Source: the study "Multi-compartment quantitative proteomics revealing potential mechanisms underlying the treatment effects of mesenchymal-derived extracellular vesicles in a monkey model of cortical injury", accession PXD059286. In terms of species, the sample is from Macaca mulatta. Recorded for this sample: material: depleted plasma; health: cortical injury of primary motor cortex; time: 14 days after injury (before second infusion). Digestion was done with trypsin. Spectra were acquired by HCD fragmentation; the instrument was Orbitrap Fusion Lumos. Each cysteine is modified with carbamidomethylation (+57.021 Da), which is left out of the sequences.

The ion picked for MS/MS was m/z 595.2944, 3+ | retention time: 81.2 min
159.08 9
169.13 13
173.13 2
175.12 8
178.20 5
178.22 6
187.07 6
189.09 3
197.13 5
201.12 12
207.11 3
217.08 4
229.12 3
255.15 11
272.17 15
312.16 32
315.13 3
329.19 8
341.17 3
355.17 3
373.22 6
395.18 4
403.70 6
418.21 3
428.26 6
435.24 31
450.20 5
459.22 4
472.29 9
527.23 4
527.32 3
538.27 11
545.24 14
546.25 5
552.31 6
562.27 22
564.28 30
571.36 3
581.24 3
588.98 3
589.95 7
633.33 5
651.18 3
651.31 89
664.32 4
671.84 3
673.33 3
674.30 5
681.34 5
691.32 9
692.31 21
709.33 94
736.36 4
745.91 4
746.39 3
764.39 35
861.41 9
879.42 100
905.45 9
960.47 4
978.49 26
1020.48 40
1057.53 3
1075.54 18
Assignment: KMTSNFPVDLSEYPR - 99%
Modified residues: none
Formula: C79H122N20O25S
Calculated mass: 1782.8611 Da
Mass error: +0.2 ppm
Neutral mass: 1782.861 Da
Order not shown by the fragments: K1-N5
Interpreted peaks: 169.13 = int. PV-CO | 173.13 = int. LS-CO | 175.12 = y(1)+ | 189.09 = int. TS | 197.13 = int. PV | 201.12 = int. LS | 217.08 = int. SE | 229.12 = int. DL | 255.15 = y(2)-NH3+ | 272.17 = y(2)+ | 312.16 = int. PVD | 355.17 = b(6)++ | 395.18 = b(7)-NH3++ | 403.70 = b(7)++ | 418.21 = y(3)-NH3+ | 435.24 = y(3)+ | 450.20 = int. TSNF | 459.22 = int. FPVD | 538.27 = y(9)++ | 545.24 = b(5)-NH3+ | 562.27 = b(5)+ | 564.28 = y(4)+ | 651.31 = y(5)+ | 681.34 = a(6)+ | 691.32 = b(6)-H2O+ | 692.31 = b(6)-NH3+ | 709.33 = b(6)+ | 764.39 = y(6)+ | 861.41 = y(7)-H2O+ | 879.42 = y(7)+ | 905.45 = b(8)+ | 960.47 = y(8)-H2O+ | 978.49 = y(8)+ | 1020.48 = b(9)+ | 1057.53 = y(9)-H2O+ | 1075.54 = y(9)+